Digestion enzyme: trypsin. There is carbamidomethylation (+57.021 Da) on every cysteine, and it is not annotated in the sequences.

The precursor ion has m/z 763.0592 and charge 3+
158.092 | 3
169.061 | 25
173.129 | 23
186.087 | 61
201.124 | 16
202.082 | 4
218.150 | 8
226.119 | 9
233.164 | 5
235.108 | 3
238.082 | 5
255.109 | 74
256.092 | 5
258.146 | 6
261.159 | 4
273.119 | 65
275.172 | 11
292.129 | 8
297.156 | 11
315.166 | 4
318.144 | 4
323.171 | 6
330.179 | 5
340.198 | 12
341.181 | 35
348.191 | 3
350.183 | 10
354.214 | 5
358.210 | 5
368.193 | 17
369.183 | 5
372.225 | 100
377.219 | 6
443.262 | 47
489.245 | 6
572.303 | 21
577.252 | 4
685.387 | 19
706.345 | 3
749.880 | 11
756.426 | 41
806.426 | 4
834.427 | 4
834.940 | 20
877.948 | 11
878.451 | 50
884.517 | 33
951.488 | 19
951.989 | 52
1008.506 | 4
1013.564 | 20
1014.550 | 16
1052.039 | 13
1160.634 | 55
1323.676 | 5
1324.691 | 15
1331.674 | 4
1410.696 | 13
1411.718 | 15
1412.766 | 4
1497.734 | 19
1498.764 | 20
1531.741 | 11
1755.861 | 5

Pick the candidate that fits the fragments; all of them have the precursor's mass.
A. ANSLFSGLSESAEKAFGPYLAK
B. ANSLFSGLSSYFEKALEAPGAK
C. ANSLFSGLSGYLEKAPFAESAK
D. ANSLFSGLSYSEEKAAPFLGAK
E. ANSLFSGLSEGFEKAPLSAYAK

ANSLFSGLSSYFEKALEAPGAK, choice B. A count of matched b and y ions gives 7 for A, 17 for B, 7 for C, 9 for D and 7 for E.

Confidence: 99%
Fragment matches:
a2+: 158.092
b2-NH3+: 169.061
b2+: 186.087
y2-NH3+: 201.124
int. NS: 202.082
y2+: 218.150
int. APG: 226.119
int. LF-CO: 233.164
int. FS: 235.108
b3-H2O+: 255.109
b3-NH3+: 256.092
y3-NH3+: 258.146
int. LF: 261.159
b3+: 273.119
y3+: 275.172
int. FSG: 292.129
int. APGA: 297.156
int. NSL: 315.166
int. SLF-H2O: 330.179
int. SLF: 348.191
y4-H2O+: 354.214
b4-H2O+: 368.193
b4-NH3+: 369.183
y4+: 372.225
y5+: 443.262
y6+: 572.303
y7+: 685.387
y8+: 756.426
y16++: 834.427
y17++: 877.948
y9+: 884.517
y18++: 951.488
y10+: 1013.564
y11+: 1160.634
y12+: 1323.676
b14+: 1531.741